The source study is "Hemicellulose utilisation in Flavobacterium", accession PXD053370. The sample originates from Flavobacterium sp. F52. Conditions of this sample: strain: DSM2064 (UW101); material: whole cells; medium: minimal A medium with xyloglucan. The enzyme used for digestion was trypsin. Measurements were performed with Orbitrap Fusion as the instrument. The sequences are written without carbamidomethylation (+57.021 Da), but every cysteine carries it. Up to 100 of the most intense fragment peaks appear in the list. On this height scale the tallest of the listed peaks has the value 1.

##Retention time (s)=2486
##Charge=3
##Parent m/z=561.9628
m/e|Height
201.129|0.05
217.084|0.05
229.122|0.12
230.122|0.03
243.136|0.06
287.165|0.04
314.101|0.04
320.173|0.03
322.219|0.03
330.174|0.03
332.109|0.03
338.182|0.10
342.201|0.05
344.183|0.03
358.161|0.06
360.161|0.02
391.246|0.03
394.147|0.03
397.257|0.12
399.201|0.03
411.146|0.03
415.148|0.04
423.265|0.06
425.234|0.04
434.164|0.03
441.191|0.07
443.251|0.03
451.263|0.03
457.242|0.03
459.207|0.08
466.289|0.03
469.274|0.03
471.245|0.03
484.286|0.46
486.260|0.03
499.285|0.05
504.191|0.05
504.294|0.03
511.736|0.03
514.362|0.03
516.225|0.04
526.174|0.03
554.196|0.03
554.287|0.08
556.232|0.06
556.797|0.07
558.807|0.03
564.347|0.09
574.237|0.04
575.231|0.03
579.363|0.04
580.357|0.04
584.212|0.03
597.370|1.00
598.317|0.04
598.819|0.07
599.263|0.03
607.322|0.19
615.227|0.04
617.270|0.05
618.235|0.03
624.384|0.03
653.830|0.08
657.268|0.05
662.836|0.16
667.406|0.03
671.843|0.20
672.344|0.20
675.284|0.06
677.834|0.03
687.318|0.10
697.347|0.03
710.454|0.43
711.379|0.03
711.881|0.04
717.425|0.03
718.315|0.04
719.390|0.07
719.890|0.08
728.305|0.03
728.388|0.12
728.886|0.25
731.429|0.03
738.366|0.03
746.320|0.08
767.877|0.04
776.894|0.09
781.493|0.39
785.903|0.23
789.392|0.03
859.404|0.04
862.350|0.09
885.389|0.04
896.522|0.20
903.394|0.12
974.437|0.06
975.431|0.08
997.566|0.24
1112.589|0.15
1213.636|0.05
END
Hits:
#1 IDLETDTDAILSHLK | 0.99
Modifications: none; Calculated monoisotopic mass: 1682.8727 Da; Error: -3.6 ppm; Bond coverage: 12 of 14; Source protein: Thiazole synthase (thiG, A0ABY0L5B8); Position in protein: 49-63; Observed mass: 1682.867 Da
Assigned peaks:
* 597.37 = y5
* 484.29 = y4
* 710.45 = y6
* 781.49 = y7
* 997.57 = y9
* 785.90 = y14 2+
* 672.34 = y12 2+ iso1
* 896.52 = y8
* 671.84 = y12 2+
* 607.32 = y11 2+
* 662.84 = y12-H2O 2+
* 1112.59 = y10
* 903.39 = b8
* 229.12 = b2
* 397.26 = y3
* 728.39 = y13 2+
* 687.32 = b6
* 338.18 = internal LSH
* 776.89 = y14-H2O 2+
* 554.29 = b5-H2O
* 459.21 = internal DLET
* 719.89 = y13-H2O 2+ iso1
* 719.39 = y13-H2O 2+
* 598.82 = y11-NH3 2+
* 556.80 = y10 2+
* 243.14 = internal LE
* 358.16 = internal DLE
* 974.44 = b9
* 342.20 = b3
* 499.29 = y9 2+
* 1213.64 = y11
* 598.32 = y11-H2O 2+
* 579.36 = y5-H2O
* 885.39 = b8-H2O
* 451.26 = internal ILSH
* 344.18 = internal LET
* 320.17 = internal LSH-H2O
* 391.25 = y7 2+
* 443.25 = a4
* 332.11 = internal DTD
* 471.25 = b4